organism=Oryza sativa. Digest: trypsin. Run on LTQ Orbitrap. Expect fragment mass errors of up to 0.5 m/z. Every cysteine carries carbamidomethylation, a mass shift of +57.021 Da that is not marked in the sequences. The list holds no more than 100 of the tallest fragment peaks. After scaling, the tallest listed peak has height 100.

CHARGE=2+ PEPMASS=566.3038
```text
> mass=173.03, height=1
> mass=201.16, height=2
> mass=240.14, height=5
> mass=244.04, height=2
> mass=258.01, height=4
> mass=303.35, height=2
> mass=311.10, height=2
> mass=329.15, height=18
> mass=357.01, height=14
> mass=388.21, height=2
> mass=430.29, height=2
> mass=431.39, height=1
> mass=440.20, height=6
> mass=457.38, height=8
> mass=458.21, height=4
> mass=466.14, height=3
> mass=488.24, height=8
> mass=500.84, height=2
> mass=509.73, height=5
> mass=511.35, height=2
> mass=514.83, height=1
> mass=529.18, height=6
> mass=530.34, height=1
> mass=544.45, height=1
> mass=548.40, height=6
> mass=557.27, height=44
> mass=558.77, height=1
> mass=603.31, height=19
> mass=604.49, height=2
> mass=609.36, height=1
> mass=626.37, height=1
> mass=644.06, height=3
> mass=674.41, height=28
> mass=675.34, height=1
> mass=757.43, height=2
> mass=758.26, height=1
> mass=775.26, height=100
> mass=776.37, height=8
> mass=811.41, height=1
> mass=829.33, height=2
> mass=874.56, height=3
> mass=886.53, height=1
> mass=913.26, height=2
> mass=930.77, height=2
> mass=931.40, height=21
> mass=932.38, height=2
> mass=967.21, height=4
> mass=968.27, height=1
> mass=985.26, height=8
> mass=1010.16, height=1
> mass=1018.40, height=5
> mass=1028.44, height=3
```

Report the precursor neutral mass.
First m/z − 1.00728, then × 2: 1130.593 Da.

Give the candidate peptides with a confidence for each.
LSGVTADGQGVK (99%)

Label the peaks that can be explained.
b2	201.16
b3-H2O	240.14
b3	258.01
y3	303.35
a4	329.15
b4	357.01
b5-H2O	440.20
y10-H2O^2	457.38
y10^2	466.14
y5	488.24
y11^2	509.73
b6-H2O	511.35
b6	529.18
b6 iso1	530.34
p-H2O^2	557.27
y6	603.31
y6 iso1	604.49
b7	644.06
y7	674.41
y7 iso1	675.34
y8	775.26
y8 iso1	776.37
b9	829.33
y9	874.56
y10	931.40
y10 iso1	932.38
b11	985.26
y11	1018.40

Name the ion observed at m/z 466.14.
The peak at m/z 466.14 is the ion y10^2, which here means the last 10 residues (GVTADGQGVK), charge 2+.

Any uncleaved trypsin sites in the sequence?
None present.